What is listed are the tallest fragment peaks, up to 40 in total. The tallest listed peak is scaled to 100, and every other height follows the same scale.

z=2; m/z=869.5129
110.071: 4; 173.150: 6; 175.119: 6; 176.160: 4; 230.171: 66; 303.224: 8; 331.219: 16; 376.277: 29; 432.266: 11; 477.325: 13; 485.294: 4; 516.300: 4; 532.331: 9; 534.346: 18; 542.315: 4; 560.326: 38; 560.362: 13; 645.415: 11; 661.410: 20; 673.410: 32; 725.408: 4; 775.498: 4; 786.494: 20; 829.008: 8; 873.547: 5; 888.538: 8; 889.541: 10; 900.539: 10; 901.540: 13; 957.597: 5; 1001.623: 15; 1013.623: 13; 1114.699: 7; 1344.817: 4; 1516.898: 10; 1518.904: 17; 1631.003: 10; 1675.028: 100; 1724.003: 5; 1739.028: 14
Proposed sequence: (tmt)-TTQIINITM(ox)TK(tmt)
Chance of being right: 0.99
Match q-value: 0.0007; Protein match: Nuclear mitotic apparatus protein 1 (NUMA1, Q14980); Protein positions: 1811-1821; Organism: Homo sapiens; Order not fixed by the main ion series: T8-M9
Peak identities: 376.277 y1 +K(tmt); 477.325 y2 +T; 725.408 y4 +TM(ox); 331.219 b1 +(tmt)-T; 432.266 b2 +T; 560.326 b3 +Q; 673.410 b4 +I; 786.494 b5 +I; 900.539 b6 +N; 1013.623 b7 +I; 560.362 y3-CH4SO; 661.410 y4-CH4SO; 888.538 y6-CH4SO; 1001.623 y7-CH4SO; 1114.699 y8-CH4SO; 542.315 b3-H2O; 303.224 a1; 532.331 a3; 645.415 a4; 230.171 intact tag

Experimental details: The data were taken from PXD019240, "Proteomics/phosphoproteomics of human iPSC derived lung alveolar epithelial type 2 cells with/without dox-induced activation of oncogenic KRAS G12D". The sample material stems from Homo sapiens. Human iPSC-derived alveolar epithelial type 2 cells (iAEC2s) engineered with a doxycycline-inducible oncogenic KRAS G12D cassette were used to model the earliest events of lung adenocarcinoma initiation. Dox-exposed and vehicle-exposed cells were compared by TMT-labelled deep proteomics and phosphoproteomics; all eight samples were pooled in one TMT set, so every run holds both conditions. Sample conditions: strain: iPSC line with NKX2-1 GFP and SFTPC tdTomato reporters; material: iPSC-derived alveolar epithelial type 2 cells; genotype: doxycycline-inducible KRAS G12D in AAVS1; extract: whole proteome; tmt mix: doxycycline vs vehicle. Digestion: trypsin. Source instrument: Q Exactive HF-X. Peaks come from MaxQuant's processed lists, in which most multiply charged fragments are given as 1+.